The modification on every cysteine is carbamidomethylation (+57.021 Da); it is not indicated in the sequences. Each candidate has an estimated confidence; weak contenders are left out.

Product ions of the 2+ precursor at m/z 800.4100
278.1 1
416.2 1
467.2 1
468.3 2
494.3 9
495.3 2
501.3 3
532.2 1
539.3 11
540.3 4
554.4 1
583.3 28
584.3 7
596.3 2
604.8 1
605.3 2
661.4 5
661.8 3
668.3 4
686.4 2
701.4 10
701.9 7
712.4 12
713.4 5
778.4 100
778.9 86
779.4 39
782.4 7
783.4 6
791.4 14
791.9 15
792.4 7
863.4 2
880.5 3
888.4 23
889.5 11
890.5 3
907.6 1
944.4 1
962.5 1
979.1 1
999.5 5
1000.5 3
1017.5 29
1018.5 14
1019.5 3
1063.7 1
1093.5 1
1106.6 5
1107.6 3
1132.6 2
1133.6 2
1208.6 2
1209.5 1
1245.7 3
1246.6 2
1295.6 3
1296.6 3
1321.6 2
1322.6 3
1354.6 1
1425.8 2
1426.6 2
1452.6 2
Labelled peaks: {"494.3": "y4", "888.4": "y8", "1017.5": "y9 +E", "1132.6": "y10 +D", "1245.7": "y11 +I", "701.4": "y12++ +R", "468.3": "b4", "583.3": "b5 +D", "712.4": "b6 +E", "880.5": "b8 +PA", "1106.6": "b10 +PE", "1354.6": "b12 +FT", "1425.8": "b13 +A", "999.5": "y9-H2O", "863.4": "b8-NH3", "495.3": "y4 13C", "584.3": "b5 13C", "713.4": "b6 13C", "889.5": "y8 13C", "1018.5": "y9 13C", "1107.6": "b10 13C", "1133.6": "y10 13C", "1246.6": "y11 13C"}
Best hit: TPRIDEPAPEFTAR [very high]
Mods: none; Molecular formula: C70H110N20O23; Theoretical neutral mass: 1598.8053 Da; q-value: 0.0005; From protein: Peroxiredoxin (BAE27_01035, A0A1E7YS13); Residues: 12-25; Protein's organism: Acidithiobacillus caldus

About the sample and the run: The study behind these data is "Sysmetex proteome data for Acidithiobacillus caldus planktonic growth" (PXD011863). organism=Acidithiobacillus caldus. Recorded for this sample: material: planktonic cells. Cleaved with trypsin. MS instrument: LTQ Orbitrap Elite. Fragment tolerance: 0.5 m/z.